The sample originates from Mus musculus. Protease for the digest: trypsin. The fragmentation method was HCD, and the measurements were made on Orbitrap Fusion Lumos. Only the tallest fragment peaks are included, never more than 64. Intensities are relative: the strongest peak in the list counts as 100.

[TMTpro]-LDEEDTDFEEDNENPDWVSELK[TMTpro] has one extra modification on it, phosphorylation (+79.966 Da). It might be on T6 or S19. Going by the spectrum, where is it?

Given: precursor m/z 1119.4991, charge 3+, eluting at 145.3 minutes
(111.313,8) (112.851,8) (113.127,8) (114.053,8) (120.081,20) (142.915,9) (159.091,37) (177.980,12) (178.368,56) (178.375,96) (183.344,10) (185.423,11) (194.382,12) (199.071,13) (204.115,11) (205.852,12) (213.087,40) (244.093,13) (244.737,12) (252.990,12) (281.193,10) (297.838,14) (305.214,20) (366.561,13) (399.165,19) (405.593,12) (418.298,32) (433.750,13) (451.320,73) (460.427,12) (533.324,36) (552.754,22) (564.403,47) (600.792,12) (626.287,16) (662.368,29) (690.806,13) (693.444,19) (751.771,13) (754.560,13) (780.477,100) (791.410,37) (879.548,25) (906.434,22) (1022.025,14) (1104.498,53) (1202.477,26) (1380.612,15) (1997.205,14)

Looking at y4 at 780.477, y5 at 879.548 and b7 at 1202.477, the match is with T6, not with S19. The modification resides on T6; written in full, [TMTpro]-LDEEDT[Phospho]DFEEDNENPDWVSELK[TMTpro].

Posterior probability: 0.99
Labelled peaks:
y1 451.320
y2 564.403
y3 693.444
y4 780.477
y5 879.548
b1 418.298
b2 533.324
b3 662.368
b4 791.410
b5 906.434
b7 1202.477
b7-H3PO4 1104.498
b9-H3PO4 1380.612
int. PD 213.087
int. NE 244.093
int. PDW 399.165
imm(F) 120.081
imm(W) 159.091
intact tag 305.214